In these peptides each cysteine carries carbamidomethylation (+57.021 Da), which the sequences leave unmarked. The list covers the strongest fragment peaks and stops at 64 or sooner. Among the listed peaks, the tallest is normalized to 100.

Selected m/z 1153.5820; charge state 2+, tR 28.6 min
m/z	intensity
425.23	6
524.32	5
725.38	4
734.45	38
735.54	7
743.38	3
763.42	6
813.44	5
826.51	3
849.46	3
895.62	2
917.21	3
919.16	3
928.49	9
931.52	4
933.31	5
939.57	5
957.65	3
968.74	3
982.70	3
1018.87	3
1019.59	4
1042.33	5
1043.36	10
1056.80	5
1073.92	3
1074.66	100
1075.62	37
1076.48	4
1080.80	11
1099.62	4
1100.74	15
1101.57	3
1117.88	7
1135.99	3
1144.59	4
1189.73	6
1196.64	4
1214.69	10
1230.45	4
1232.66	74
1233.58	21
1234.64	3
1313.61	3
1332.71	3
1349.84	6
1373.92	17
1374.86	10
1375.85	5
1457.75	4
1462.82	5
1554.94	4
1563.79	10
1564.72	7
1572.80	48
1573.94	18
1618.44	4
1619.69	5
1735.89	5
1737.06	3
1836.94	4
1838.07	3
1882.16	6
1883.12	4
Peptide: LGVTVTGDTLCDPKDPIVYDK
Probability correct: 99%
Modified residues: only the fixed ones
Calculated mass: 2305.1512 Da
Mass error: -0.7 ppm
Explained intensity: 75%
Cleavages seen: 13 of 20
Observed mass: 2305.149 Da
Assignments: 425.23 (y3+); 524.32 (y4+); 725.38 (b8-H2O+); 734.45 (y6+); 735.54 (y6+ 13C); 743.38 (b8+); 826.51 (b9-H2O+); 849.46 (y7+); 919.16 (y16++); 939.57 (b10-H2O+); 957.65 (b10+); 968.74 (y17++); 1074.66 (y9+); 1075.62 (y9+ 13C); 1080.80 (b20++); 1099.62 (b11-H2O+); 1189.73 (y10+); 1214.69 (b12-H2O+); 1232.66 (b12+); 1233.58 (b12+ 13C); 1332.71 (y11-NH3+); 1349.84 (y11+); 1457.75 (b14+); 1462.82 (y12+); 1554.94 (b15-H2O+); 1563.79 (y13+); 1564.72 (y13+ 13C); 1572.80 (b15+); 1573.94 (b15+ 13C); 1735.89 (y15+); 1737.06 (y15+ 13C); 1836.94 (y16+); 1838.07 (y16+ 13C); 1882.16 (b18+); 1883.12 (b18+ 13C)

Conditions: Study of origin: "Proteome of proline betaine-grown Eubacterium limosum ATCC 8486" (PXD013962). The sample was prepared from Eubacterium limosum. Proteolysis was carried out with trypsin. Instrument: Orbitrap Fusion. Fragment masses are of low resolution, good to about 0.5 m/z.